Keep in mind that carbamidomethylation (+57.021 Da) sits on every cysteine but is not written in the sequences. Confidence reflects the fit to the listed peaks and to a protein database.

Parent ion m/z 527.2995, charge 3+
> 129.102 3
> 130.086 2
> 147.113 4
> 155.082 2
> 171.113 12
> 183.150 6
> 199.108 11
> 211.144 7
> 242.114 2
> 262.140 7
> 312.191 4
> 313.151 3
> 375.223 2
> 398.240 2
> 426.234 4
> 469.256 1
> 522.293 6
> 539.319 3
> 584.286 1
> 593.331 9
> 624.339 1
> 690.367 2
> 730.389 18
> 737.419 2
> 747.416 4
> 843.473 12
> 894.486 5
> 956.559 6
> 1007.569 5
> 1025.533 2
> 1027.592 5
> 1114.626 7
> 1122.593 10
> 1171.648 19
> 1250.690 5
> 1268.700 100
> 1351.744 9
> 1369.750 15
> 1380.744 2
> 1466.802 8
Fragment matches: 147.11: y1; 262.14: y2; 375.22: y3; 522.29: y4; 593.33: y5; 730.39: y6; 843.47: y7; 956.56: y8; 1027.59: y9; 1114.63: y10; 1171.65: y11; 1268.70: y12; 1369.75: y13; 1466.80: y14; 211.14: b2; 312.19: b3; 624.34: b7; 737.42: b8; 129.10: y1-H2O; 130.09: y1-NH3; 1250.69: y12-H2O; 1351.74: y13-H2O; 183.15: a2; 155.08: int(PG); 171.11: int(PT-CO); 199.11: int(PT); 242.11: int(PGS); 313.15: int(PGSA); 426.23: int(PGSAL); 469.26: int(LHAF); 539.32: int(PGSALL)
Assignment: LPTPGSALLHAFIDK, confident
PTMs: none | Calculated monoisotopic mass: 1578.8770 Da | Precursor mass error: -0.2 ppm | Intensity explained: 90% | Cleavages seen: 14 of 14 | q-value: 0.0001 | Precursor neutral mass: 1578.877 Da | Stretches of unproven order: none

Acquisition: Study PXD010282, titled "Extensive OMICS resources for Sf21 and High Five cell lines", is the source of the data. Species listed for the study: Spodoptera frugiperda and Trichoplusia ni. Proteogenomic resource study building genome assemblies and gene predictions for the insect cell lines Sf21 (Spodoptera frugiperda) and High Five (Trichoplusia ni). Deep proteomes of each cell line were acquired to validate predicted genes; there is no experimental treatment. Conditions of this sample: strain: High Five; material: cells; extract: tryptic peptides, high pH reversed-phase prefractionated; method: MaxQuant Andromeda peak list, HCD FTMS. Digestion protease: trypsin. The peak lists were processed by MaxQuant, which moves fragments of known charge to their 1+ m/z.